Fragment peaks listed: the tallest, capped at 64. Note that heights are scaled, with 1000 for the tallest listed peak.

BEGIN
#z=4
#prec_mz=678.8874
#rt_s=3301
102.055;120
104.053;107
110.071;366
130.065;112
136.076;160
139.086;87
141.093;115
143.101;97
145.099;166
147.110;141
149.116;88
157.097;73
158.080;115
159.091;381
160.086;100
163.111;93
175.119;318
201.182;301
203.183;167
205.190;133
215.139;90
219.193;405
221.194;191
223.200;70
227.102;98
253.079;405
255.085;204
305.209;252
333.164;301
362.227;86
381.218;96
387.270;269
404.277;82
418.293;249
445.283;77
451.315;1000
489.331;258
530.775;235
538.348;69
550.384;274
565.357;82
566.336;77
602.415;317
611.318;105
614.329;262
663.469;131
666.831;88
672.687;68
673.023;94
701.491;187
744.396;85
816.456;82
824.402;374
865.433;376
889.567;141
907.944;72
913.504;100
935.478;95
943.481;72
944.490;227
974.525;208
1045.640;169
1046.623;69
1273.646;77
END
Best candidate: [iTRAQ8plex]-LALVTGGEITSTFDNPELVK[iTRAQ8plex] [90%]
Elemental formula: C108[13C]14H202N28[15N]2O38; Explained intensity: 26%; Observed mass: 2711.520 Da
Fragment matches: 102.055 = imm(E) | 305.209 = cleaved tag | 418.293 = b1 | 445.283 = y5(2+) | 451.315 = y1 | 489.331 = b2 | 550.384 = y2 | 602.415 = b3 | 663.469 = y3 | 701.491 = b4 | 889.567 = y5

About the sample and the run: Origin (species): Penaeus vannamei. Protein digestion was performed with trypsin. For these measurements the instrument was Q Exactive HF.